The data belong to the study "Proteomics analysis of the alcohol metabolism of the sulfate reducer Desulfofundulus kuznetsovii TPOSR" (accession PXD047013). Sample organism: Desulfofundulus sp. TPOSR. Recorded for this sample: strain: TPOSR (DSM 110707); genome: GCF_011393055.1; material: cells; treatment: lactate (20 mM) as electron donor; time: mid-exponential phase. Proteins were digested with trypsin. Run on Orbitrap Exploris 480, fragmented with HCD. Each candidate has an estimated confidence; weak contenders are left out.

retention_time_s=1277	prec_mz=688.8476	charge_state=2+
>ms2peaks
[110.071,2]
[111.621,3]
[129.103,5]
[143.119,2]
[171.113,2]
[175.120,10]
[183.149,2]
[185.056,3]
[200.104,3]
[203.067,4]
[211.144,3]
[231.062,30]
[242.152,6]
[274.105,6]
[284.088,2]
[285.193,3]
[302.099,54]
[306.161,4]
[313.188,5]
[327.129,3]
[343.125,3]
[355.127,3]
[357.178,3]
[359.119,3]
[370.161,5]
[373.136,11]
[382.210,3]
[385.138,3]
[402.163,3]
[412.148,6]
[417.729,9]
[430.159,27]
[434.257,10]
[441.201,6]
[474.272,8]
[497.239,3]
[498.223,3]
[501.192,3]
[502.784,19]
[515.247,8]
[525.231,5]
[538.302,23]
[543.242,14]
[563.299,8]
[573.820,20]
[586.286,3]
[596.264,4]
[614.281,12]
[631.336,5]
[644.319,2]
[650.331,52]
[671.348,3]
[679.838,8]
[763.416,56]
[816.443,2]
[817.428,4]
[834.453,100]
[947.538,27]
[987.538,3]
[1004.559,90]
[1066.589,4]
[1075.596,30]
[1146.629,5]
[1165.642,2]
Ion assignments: y1 +R 175.120, y2 +M 306.161, y3 +K 434.257, y4 +E 563.299, y5 +S 650.331, y6 +I 763.416, y6++ 382.210, y7 +A 834.453, y7++ 417.729, y8 +L 947.538, y8++ 474.272, y9 +G 1004.559, y9++ 502.784, y10 +A 1075.596, y10++ 538.302, y11 +A 1146.629, y11++ 573.820, y12++ +D 631.336, b2 +DD 231.062, b3 +A 302.099, b4 +A 373.136, b5 +G 430.159, b6 +L 543.242, b7 +A 614.281, y7-H2O 816.443, y7-NH3 817.428, y9-NH3 987.538, b3-H2O 284.088, b4-H2O 355.127, b5-H2O 412.148, b6-H2O 525.231, b7-H2O 596.264, a2 203.067, a3 274.105, a5 402.163, a6 515.247, a7 586.286, precursor-H2O++ 679.838, internal-GL-CO 143.119, internal-GL 171.113, internal-AAG 200.104, internal-AGL 242.152, internal-AAGL 313.188
Call: DDAAGLAISEKMR
How sure: 99%
Calculated monoisotopic mass: 1375.6766 Da
Error: +3.0 ppm
Explained intensity: 91%
Cleavages seen: 12 of 12
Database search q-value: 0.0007
Neutral mass: 1375.681 Da
Residues the ladder does not order: none